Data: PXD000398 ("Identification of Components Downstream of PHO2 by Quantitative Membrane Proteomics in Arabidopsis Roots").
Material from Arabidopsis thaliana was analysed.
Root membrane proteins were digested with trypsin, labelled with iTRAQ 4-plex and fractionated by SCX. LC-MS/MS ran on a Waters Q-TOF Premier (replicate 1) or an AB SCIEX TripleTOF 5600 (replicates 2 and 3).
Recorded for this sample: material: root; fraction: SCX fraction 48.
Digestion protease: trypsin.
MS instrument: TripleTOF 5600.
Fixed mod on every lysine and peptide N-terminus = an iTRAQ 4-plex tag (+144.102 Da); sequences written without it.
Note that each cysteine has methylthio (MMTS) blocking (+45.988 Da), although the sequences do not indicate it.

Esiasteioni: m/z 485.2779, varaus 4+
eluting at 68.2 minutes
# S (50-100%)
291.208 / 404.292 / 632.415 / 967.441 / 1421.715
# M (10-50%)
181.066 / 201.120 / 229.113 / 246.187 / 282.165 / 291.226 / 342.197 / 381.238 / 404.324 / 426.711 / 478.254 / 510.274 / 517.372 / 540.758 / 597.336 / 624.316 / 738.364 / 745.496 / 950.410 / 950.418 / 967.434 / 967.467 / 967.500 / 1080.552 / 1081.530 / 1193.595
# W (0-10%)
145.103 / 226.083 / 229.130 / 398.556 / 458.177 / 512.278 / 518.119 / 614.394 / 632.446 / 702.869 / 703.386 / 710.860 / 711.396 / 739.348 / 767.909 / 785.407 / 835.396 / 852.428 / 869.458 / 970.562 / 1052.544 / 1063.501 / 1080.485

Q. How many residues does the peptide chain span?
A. The peptide has 14 residues.

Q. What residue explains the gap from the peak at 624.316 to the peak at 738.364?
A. The observed gap, 114.048, agrees with the residue mass of asparagine (N), 114.043.

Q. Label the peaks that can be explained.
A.
404.29 y2
632.42 y4
745.50 y5
282.17 b1
381.24 b2
510.27 b3
624.32 b4
738.36 b5
426.71 b6 2+
967.43 b7
540.76 b8 2+
1193.60 b9
1421.72 b11
767.91 b12 2+
614.39 y4-H2O
835.40 b6-NH3
950.41 b7-NH3
1063.50 b8-NH3

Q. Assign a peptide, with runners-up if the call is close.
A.
1) HVENNNDLLLDLIK (prob. 99%)

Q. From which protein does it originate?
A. (thale cress) hypothetical protein (AT9943_LOCUS11431, A0A7G2EML3), residues 623 to 636; the same sequence is also encoded elsewhere (other genes: 2).

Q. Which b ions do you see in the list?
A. b1, b2, b3, b4, b5, b6, b7, b8, b9, b11 and b12.

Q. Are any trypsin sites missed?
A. There are none.